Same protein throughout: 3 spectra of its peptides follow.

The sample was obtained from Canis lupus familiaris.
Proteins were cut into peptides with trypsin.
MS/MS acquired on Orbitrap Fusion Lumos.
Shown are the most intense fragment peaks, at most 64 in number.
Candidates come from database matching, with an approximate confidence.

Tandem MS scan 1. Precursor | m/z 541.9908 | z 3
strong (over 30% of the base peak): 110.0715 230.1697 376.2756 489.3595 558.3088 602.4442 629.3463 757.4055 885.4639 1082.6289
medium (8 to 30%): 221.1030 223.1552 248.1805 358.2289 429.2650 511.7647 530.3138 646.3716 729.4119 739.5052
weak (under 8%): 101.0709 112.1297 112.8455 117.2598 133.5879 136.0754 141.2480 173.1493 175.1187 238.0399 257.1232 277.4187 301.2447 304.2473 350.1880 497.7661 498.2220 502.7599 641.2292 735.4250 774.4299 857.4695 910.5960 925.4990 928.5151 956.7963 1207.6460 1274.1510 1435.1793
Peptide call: [TMT6plex]-QAEAQQHILK[TMT6plex]
Posterior probability: 99%
Lower-ranked matches: none
Peak annotations: {"immonium Q": 101.0709, "immonium H": 110.0715, "cleaved tag": 230.1697, "int. QQ": 257.1232, "b1": 358.2289, "y1": 376.2756, "b2": 429.2650, "y2": 489.3595, "b7-H2O^2": 502.7599, "b7^2": 511.7647, "a3": 530.3138, "b3": 558.3088, "y3": 602.4442, "b4": 629.3463, "a5": 729.4119, "y4": 739.5052, "b5": 757.4055, "a6": 857.4695, "b6": 885.4639}

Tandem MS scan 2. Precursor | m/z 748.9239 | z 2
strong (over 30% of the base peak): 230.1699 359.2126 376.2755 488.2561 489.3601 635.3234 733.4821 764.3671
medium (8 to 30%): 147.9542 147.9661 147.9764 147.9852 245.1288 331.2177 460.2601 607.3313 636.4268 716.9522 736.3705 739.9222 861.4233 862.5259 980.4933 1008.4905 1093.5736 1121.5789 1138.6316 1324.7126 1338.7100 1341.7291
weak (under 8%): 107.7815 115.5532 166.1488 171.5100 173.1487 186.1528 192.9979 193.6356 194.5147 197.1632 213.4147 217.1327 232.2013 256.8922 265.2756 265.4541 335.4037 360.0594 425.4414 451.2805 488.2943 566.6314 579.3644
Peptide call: [TMT6plex]-EEFEPFLK[TMT6plex]
Posterior probability: 99%
Lower-ranked matches: none
Peak annotations: {"int. PF-CO": 217.1327, "cleaved tag": 230.1699, "int. PF": 245.1288, "a1": 331.2177, "b1": 359.2126, "y1": 376.2755, "a2": 460.2601, "b2": 488.2561, "y2": 489.3601, "a3": 607.3313, "b3": 635.3234, "y3": 636.4268, "y4": 733.4821, "a4": 736.3705, "prec-H2O^2": 739.9222, "b4": 764.3671, "b5": 861.4233, "y5": 862.5259, "a6": 980.4933, "b6": 1008.4905, "a7": 1093.5736, "b7": 1121.5789, "y7": 1138.6316}

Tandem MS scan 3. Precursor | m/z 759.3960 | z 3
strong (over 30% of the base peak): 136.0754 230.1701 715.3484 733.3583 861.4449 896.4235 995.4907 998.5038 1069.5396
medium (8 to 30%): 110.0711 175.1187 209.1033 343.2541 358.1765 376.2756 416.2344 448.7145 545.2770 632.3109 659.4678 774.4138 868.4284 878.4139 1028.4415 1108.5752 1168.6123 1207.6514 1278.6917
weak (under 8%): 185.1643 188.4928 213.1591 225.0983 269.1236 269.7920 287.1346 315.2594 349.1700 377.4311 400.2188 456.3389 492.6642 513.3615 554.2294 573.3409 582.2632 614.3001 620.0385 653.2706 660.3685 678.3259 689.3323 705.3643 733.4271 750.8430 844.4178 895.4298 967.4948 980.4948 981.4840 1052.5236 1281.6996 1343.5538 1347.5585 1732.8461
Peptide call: [TMT6plex]-ADESTYVLVAHSNSGVIER
Posterior probability: 99%
Lower-ranked matches: none
Peak annotations: {"immonium H": 110.0711, "immonium Y": 136.0754, "y1": 175.1187, "int. VL-CO": 185.1643, "int. AH": 209.1033, "int. VL": 213.1591, "int. HS": 225.0983, "cleaved tag": 230.1701, "y2-NH3": 287.1346, "y3-NH3": 400.2188, "b2": 416.2344, "b3": 545.2770, "y5": 573.3409, "b4-H2O": 614.3001, "b4": 632.3109, "y6": 660.3685, "a5": 705.3643, "b5-H2O": 715.3484, "b5": 733.3583, "y7": 774.4138, "y8-NH3": 844.4178, "y8": 861.4449, "a6": 868.4284, "b6-H2O": 878.4139, "b6": 896.4235, "a7": 967.4948, "y9-H2O": 980.4948, "y9-NH3": 981.4840, "b7": 995.4907, "y9": 998.5038, "y10-NH3": 1052.5236, "y10": 1069.5396, "b8": 1108.5752, "y11": 1168.6123, "b9": 1207.6514, "b10": 1278.6917, "y12": 1281.6996}

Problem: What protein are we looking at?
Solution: RNA helicase (IFIH1, A0A8C0NRW6).

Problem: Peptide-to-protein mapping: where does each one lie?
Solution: EEFEPFLK (376-383), QAEAQQHILK (500-509), ADESTYVLVAHSNSGVIER (828-846).

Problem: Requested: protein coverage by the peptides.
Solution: covered=37; length=1067 residues; coverage=3%